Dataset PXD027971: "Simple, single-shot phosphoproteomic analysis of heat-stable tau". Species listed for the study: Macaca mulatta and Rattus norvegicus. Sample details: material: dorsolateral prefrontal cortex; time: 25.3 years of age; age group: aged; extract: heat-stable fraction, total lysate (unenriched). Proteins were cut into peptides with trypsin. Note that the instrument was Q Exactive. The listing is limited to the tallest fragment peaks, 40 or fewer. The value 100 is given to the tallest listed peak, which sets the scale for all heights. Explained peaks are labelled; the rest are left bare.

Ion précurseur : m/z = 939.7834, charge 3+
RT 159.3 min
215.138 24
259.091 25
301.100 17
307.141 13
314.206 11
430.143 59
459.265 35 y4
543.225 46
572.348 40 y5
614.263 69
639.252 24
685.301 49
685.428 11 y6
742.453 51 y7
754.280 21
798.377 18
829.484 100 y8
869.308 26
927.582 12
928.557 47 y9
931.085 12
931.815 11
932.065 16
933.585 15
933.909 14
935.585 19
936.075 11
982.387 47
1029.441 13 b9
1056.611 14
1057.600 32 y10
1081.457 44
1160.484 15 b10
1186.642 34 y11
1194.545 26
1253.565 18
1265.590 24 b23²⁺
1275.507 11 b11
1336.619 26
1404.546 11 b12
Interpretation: VTNDARENEMDENLEQ(deam)VSGIIGNLR
P(correct): 0.60
Also possible: VTNDARENEMDEN(deam)LEQVSGIIGNLR (0.20); VTNDARENEMDENLEQVSGIIGNLR selected as M+1 (0.15)
Observed mass: 2816.328 Da